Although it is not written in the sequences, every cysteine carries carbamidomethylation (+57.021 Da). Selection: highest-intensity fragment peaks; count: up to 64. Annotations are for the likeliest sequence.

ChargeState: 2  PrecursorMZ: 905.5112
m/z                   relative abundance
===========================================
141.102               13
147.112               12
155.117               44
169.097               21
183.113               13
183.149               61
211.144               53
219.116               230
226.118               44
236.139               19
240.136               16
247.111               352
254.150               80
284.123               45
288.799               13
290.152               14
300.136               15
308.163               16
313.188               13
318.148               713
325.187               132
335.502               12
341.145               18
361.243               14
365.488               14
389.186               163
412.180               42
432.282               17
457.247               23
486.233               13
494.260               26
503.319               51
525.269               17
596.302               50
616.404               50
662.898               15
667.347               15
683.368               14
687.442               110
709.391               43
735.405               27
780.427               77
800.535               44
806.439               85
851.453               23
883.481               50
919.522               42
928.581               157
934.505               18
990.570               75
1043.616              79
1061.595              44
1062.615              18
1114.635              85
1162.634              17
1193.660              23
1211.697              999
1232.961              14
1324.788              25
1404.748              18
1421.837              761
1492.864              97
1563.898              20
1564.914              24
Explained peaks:
ion	m/z
y1	147.112
y3	361.243
y4	432.282
y5	503.319
y6	616.404
y7	687.442
y8	800.535
y10	928.581
y11	1043.616
y12	1114.635
y13	1211.697
y14	1324.788
y14^2	662.898
y15	1421.837
y16	1492.864
y17	1563.898
b2	247.111
b3	318.148
b4	389.186
b5	486.233
b2-64	183.113
b3-64	254.150
b3-18	300.136
b4-64	325.187
a2	219.116
a3	290.152
AP-28 internal	141.102
AP internal	169.097
PL-28 internal	183.149
PL internal	211.144
AAP internal	240.136
PAD internal	284.123
GALA internal	313.188
PADG internal	341.145
PADGA internal	412.180
PLPAD internal	494.260
PADGAL internal	525.269
y17+i	1564.914
Proposed peptides:
1) M[+15.9949]VAAPLPADGALALAATLK | 99%
Mods: oxidation on M1 | Monoisotopic mass: 1809.0070 Da | Precursor error: +0.5 ppm | Intensity explained: 85% | Backbone bonds with an ion: 15 of 18 | Source protein: N-terminal acetyltransferase B complex subunit MDM20 homolog (LOC113502879, A0A7E5WIA1) | Location: 409-427 | Protein's organism: Trichoplusia ni | Measured neutral mass: 1809.008 Da | Residues whose order the peaks leave open: M1-V2, G10-A11, T17-L18

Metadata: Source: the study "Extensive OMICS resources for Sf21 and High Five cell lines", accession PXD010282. The study covers Spodoptera frugiperda and Trichoplusia ni. Recorded for this sample: strain: High Five; material: cells; extract: tryptic peptides, high pH reversed-phase prefractionated; method: MaxQuant Andromeda peak list, HCD FTMS. Enzyme: trypsin. Processing: isotope clusters collapsed and converted to charge 1; other peaks left as measured.